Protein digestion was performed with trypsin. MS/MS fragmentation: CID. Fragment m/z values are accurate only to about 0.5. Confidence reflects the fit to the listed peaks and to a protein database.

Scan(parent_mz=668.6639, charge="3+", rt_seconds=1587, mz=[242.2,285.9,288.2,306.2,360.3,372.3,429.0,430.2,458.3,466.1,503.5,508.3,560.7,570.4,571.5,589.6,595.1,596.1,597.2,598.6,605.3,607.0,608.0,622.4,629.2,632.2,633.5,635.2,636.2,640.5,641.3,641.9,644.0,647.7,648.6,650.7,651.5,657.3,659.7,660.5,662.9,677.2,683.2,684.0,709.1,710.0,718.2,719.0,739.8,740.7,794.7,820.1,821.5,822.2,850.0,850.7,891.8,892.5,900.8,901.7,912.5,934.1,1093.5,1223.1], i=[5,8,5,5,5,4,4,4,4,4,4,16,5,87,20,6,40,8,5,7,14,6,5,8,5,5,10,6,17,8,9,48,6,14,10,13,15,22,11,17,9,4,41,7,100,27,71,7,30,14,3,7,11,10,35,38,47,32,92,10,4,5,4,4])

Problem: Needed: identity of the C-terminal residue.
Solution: Residue: arginine (R).

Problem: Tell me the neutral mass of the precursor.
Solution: 2002.970 Da, the result of (m/z minus 1.00728) times 3.

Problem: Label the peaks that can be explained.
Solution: 360.3 y3 +GQR, 570.4 y5 +PL, 285.9 y5^2, 503.5 y10^2, 683.2 y13^2 +PYV, 739.8 y14^2 +N, 821.5 y15^2 +Y, 850.0 y16^2 +G, 900.8 y17^2 +T, 306.2 b3 +GM(+15.99)T, 640.5 b6 +GYN, 718.2 b14^2, 891.8 y17-18^2, 288.2 b3-18, 508.3 b5-18, 622.4 b6-18, 709.1 b14-18^2, 662.9 parent-18^3, 571.5 y5 13C

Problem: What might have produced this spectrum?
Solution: GM(+15.99)TGYNPYVHAGGIPLGQR - 99%

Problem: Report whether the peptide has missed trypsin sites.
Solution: No missed cleavages.

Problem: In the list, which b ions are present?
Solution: b3, b6 and b14.